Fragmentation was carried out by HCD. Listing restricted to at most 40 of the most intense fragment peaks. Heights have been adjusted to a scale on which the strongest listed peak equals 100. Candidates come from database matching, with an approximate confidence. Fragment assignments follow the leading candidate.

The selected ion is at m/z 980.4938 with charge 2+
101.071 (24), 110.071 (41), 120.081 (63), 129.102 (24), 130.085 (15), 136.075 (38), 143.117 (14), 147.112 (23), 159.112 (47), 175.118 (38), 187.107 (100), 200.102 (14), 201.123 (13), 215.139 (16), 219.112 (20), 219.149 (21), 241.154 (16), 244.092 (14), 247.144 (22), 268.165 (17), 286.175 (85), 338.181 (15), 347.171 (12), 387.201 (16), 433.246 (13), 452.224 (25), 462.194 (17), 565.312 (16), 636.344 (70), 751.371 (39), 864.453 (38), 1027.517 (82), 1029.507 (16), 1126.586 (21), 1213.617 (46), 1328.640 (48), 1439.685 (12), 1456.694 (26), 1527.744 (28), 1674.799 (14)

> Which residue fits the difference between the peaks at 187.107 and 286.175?
The spacing comes out at 99.068. That corresponds to valine (V), residue mass 99.068.

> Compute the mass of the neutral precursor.
1958.973 Da, found by subtracting 1.00728 from the m/z and multiplying the difference by 2.

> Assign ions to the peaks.
175.118 y1+, 338.181 y2+, 452.224 y3+, 565.312 y4+, 636.344 y5+, 751.371 y6+, 864.453 y7+, 1027.517 y8+, 1126.586 y9+, 1213.617 y10+, 1328.640 y11+, 1456.694 y12+, 1527.744 y13+, 1674.799 y14+, 187.107 b2+, 286.175 b3+, 433.246 b4+, 1439.685 y12-NH3+, 268.165 b3-H2O+, 159.112 a2+, 200.102 int. AQ, 219.112 int. FA, 219.149 int. VF-CO, 244.092 int. QD, 247.144 int. VF, 347.171 int. FAQ, 462.194 int. FAQD, 101.071 imm Q, 120.081 imm F, 136.075 imm Y

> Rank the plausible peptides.
SVVFAQDSVYLDALNYR [confident]